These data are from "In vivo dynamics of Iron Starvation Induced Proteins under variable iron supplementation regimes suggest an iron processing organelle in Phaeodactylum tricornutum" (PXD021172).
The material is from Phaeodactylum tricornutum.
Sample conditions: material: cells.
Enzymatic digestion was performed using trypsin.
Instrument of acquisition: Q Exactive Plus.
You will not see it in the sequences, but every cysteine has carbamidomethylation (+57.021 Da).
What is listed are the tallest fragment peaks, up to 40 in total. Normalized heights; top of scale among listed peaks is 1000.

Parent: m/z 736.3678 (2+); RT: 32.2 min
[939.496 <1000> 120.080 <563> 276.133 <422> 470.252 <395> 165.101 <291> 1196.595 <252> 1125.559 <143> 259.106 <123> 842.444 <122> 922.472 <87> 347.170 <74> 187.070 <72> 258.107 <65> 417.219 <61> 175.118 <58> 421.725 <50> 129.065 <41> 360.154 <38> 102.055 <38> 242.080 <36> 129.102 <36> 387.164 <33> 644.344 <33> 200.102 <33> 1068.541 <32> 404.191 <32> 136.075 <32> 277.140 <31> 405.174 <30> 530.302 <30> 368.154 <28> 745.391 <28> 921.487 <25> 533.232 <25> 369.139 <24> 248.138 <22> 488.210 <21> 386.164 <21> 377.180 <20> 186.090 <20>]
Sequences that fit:
- FQAGEPPTNLGANR, probability 99%
Modified residues: none; Molecular formula: C63H98N20O21; Error: -0.3 ppm; Explained intensity: 86%; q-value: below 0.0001; Protein: Rab GDP dissociation inhibitor (PTTT1_LOCUS21044, A0A8J9S678); Position in protein: 59-72; Protein's organism: Phaeodactylum tricornutum; Neutral mass: 1470.721 Da; Order taken from the database: F1-Q2, G11-N13
Ion assignments:
[939.496 <1000>[y9] 120.080 <563>[immonium F] 276.133 <422>[b2] 470.252 <395>[y9++] 165.101 <291>[unassigned] 1196.595 <252>[y12] 1125.559 <143>[y11] 259.106 <123>[b2-NH3] 842.444 <122>[y8] 922.472 <87>[y9-NH3] 347.170 <74>[b3] 187.070 <72>[GE internal] 258.107 <65>[AGE internal] 417.219 <61>[y4] 175.118 <58>[y1] 421.725 <50>[y8++] 129.065 <41>[AG internal] 360.154 <38>[unassigned] 102.055 <38>[immonium E] 242.080 <36>[unassigned] 129.102 <36>[unassigned] 387.164 <33>[b4-NH3] 644.344 <33>[y6] 200.102 <33>[QA internal] 1068.541 <32>[y10] 404.191 <32>[b4] 136.075 <32>[unassigned] 277.140 <31>[unassigned] 405.174 <30>[unassigned] 530.302 <30>[y5] 368.154 <28>[unassigned] 745.391 <28>[y7] 921.487 <25>[y9-H2O] 533.232 <25>[b5] 369.139 <24>[unassigned] 248.138 <22>[a2] 488.210 <21>[unassigned] 386.164 <21>[QAGE internal] 377.180 <20>[unassigned] 186.090 <20>[unassigned]]